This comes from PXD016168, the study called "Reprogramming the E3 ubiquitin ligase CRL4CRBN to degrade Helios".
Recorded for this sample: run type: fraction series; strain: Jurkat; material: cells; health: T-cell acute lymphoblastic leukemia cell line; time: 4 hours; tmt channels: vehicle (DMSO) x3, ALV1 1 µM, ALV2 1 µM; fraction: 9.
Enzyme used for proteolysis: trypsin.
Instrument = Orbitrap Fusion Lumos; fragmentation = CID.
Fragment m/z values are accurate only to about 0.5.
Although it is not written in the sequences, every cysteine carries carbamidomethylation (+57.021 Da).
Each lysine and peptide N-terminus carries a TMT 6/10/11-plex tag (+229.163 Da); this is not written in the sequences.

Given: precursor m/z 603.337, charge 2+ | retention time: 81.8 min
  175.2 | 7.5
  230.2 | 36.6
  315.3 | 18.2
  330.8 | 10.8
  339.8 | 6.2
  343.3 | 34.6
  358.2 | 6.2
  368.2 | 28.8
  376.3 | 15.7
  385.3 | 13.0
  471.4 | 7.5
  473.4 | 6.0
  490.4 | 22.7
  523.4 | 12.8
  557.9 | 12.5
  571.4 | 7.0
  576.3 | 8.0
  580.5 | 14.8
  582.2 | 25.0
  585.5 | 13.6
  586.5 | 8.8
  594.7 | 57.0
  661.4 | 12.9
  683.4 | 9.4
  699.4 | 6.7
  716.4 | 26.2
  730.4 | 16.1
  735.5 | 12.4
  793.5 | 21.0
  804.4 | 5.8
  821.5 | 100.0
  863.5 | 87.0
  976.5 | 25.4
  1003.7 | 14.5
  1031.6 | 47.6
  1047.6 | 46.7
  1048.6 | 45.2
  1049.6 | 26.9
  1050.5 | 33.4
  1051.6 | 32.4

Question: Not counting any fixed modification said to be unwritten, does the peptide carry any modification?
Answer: Nope.

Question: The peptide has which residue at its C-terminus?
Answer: Arginine, written R.

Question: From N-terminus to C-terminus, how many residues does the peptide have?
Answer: The peptide is 8 residues long.

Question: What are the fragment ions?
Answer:
ion	m/z
y1 +R	175.2
y3 +PL	385.3
y6 +NGC	716.4
y7 +F	863.5
b1 +L	343.3
b2 +F	490.4
b4 +NG	661.4
b5 +C	821.5
b7 +PL	1031.6
y3-NH3	368.2
y6-NH3	699.4
b2-NH3	473.4
b5-NH3	804.4
a1	315.3
a3	576.3
a5	793.5
precursor-H2O++	594.7

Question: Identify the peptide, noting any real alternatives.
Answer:
* LFNGCPLR [99%]

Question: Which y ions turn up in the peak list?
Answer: y1, y3, y6 and y7.

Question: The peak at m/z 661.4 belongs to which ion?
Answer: Ion: b4. m/z: 661.4. Corresponds to the first 4 residues (LFNG), charge 1+.

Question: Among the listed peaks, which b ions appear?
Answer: b1, b2, b4, b5 and b7.

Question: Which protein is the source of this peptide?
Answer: Mitogen-activated protein kinase kinase kinase kinase 1 (MAP4K1, Q92918), residues 490 to 497.